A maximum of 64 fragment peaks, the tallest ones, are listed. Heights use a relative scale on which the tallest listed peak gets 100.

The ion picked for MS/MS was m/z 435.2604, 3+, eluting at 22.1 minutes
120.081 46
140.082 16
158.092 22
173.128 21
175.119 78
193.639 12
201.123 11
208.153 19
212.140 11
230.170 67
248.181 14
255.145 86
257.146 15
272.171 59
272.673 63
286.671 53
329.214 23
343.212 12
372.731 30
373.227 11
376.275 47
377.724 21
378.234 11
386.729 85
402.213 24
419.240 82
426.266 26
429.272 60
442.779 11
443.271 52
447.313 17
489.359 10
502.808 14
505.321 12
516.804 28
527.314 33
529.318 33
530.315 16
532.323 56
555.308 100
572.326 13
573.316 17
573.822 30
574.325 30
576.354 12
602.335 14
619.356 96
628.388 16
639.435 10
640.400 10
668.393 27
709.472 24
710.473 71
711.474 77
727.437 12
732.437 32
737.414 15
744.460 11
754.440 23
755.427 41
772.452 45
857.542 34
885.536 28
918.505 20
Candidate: [TMT6plex]-RGELSIFPR
ID confidence: very strong, 99%
Modifications: a TMT 6/10/11-plex tag on the N-terminus | Calculated mass: 1302.7611 Da | Precursor error: -1.3 ppm | Intensity explained: 62% | Bond coverage: 7 of 8 | Observed mass: 1302.759 Da
Marked peaks:
120.081 46 imm(F)
140.082 16 ?
158.092 22 y1-NH3
173.128 21 int. LS-CO
175.119 78 y1
193.639 12 b1²⁺
201.123 11 int. LS
208.153 19 ?
212.140 11 ?
230.170 67 cleaved tag
248.181 14 ?
255.145 86 y2-NH3
257.146 15 ?
272.171 59 y2
272.673 63 ?
286.671 53 b3²⁺
329.214 23 ?
343.212 12 b4²⁺
372.731 30 ?
373.227 11 ?
376.275 47 ?
377.724 21 b5-H2O²⁺
378.234 11 ?
386.729 85 b5²⁺
402.213 24 y3-NH3
419.240 82 y3
426.266 26 b2-NH3
429.272 60 ?
442.779 11 ?
443.271 52 b6²⁺
447.313 17 ?
489.359 10 ?
502.808 14 ?
505.321 12 ?
516.804 28 b7²⁺
527.314 33 ?
529.318 33 ?
530.315 16 ?
532.323 56 y4
555.308 100 b3-NH3
572.326 13 ?
573.316 17 ?
573.822 30 ?
574.325 30 ?
576.354 12 ?
602.335 14 y5-NH3
619.356 96 y5
628.388 16 ?
639.435 10 ?
640.400 10 ?
668.393 27 b4-NH3
709.472 24 ?
710.473 71 ?
711.474 77 ?
727.437 12 ?
732.437 32 y6
737.414 15 ?
744.460 11 a5
754.440 23 b5-H2O
755.427 41 b5-NH3
772.452 45 b5
857.542 34 a6
885.536 28 b6
918.505 20 y8

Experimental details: The analysed material came from Arabidopsis thaliana. Experimental condition: material: seedling. Peptides were generated by digestion with trypsin. These are HCD spectra acquired on Q Exactive.